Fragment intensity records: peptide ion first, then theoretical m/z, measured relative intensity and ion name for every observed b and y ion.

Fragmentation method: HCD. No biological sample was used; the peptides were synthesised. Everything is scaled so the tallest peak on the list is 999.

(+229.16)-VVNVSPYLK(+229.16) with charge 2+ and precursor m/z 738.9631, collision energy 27
329.239; 999 (b1+)
376.276; 549 (y1+)
428.307; 669 (b2+)
489.360; 180 (y2+)
542.350; 430 (b3+)
641.418; 739 (b4+)
652.423; 40 (y3+)
728.450; 739 (b5+)
749.476; 929 (y4+)
836.508; 739 (y5+)
935.576; 150 (y6+)
1049.619; 320 (y7+)
1101.651; 110 (b8+)
1148.688; 420 (y8+)

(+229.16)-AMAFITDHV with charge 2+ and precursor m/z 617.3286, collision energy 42
255.145; 519 (y2+)
301.207; 350 (b1+)
370.172; 80 (y3+)
432.248; 470 (b2+)
467.229; 20 (y8++)
471.220; 50 (y4+)
503.285; 999 (b3+)
558.789; 40 (b8++)
584.304; 20 (y5+)
650.353; 989 (b4+)
763.437; 220 (b5+)
864.485; 50 (b6+)
979.512; 250 (b7+)

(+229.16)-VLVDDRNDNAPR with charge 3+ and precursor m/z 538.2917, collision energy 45
175.119; 696 (y1+)
229.130; 30 (y4++)
272.172; 454 (y2+)
329.239; 999 (b1+)
343.209; 232 (y3+)
421.715; 373 (y7++)
442.323; 979 (b2+)
457.252; 989 (y4+)
464.277; 61 (b6++)
479.228; 424 (y8++)
521.298; 40 (b7++)
536.742; 20 (y9++)
541.391; 323 (b3+)
572.279; 182 (y5+)
578.812; 363 (b8++)
635.833; 172 (b9++)
642.818; 40 (y11++)
656.418; 585 (b4+)
686.322; 353 (y6+)
771.445; 202 (b5+)
1156.616; 50 (b8+)

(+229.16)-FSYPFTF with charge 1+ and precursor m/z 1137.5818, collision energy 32
267.134; 50 (y2+)
377.239; 300 (b1+)
464.271; 899 (b2+)
511.255; 90 (y4+)
627.334; 999 (b3+)
674.318; 30 (y5+)
724.387; 90 (b4+)
871.455; 250 (b5+)
972.503; 140 (b6+)

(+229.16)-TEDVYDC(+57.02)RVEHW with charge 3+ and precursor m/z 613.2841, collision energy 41
205.097; 70 (y1+)
331.218; 80 (b1+)
342.156; 100 (y2+)
443.703; 30 (y6++)
460.260; 130 (b2+)
471.199; 10 (y3+)
570.267; 10 (y4+)
575.287; 999 (b3+)
632.282; 30 (y9++)
634.793; 220 (b8++)
674.356; 260 (b4+)
684.327; 50 (b9++)
726.368; 20 (y5+)
748.848; 190 (b10++)
817.378; 20 (b11++)
837.419; 90 (b5+)
886.399; 90 (y6+)
952.446; 360 (b6+)
1001.426; 50 (y7+)
1112.477; 30 (b7+)
1164.489; 30 (y8+)
1496.689; 10 (b10+)

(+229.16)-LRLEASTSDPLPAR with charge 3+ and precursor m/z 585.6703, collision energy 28
175.119; 30 (y1+)
343.209; 20 (y3+)
371.245; 20 (b4++)
500.803; 10 (b7++)
553.346; 470 (y5+)
601.833; 999 (b9++)
650.359; 20 (b10++)
706.901; 30 (b11++)
790.946; 20 (b13++)

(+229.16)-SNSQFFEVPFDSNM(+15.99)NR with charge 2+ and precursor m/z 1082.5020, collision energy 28
175.119; 118 (y1+)
317.202; 118 (b1+)
431.245; 176 (b2+)
518.277; 118 (b3+)
637.272; 999 (y5+)
646.336; 353 (b4+)
752.299; 59 (y6+)
793.404; 294 (b5+)
940.473; 176 (b6+)
996.420; 646 (y8+)
1069.515; 529 (b7+)
1095.489; 176 (y9+)
1168.584; 823 (b8+)
1224.531; 59 (y10+)
1527.732; 118 (b11+)